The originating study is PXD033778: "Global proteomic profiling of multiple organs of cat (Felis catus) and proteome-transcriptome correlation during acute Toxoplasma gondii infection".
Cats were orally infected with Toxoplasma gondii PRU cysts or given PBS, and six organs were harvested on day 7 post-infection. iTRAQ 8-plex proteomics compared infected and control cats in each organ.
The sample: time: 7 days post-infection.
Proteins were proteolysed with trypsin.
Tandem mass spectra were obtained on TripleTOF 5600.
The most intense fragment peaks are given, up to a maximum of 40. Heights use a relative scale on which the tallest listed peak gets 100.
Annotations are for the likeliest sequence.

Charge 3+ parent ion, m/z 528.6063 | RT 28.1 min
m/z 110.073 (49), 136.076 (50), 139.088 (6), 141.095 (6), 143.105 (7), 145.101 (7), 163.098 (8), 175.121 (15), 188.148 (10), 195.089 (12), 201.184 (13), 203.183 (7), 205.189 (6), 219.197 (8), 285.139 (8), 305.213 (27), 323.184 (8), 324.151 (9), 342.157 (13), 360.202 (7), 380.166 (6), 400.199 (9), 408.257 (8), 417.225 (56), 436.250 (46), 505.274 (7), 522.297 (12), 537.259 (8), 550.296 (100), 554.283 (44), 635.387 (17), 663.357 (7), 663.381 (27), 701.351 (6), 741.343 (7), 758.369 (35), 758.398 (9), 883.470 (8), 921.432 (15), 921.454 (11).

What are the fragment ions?
y1 at 175.121, y3 at 360.202, y4 at 417.225, y5 at 554.283, y6 at 701.351, y7 at 758.369, y8 at 921.432, b1 at 436.250, b2 at 550.296, b3 at 663.381, b5 at 883.470, y4-NH3 at 400.199, y5-NH3 at 537.259, y7-NH3 at 741.343, a1 at 408.257, a2 at 522.297, a3 at 635.387, internal HG at 195.089, internal GFH at 342.157, immonium H at 110.073, immonium Y at 136.076, tag ion at 305.213

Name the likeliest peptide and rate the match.
(+304.21)-MNLYGFHGGQR - 99%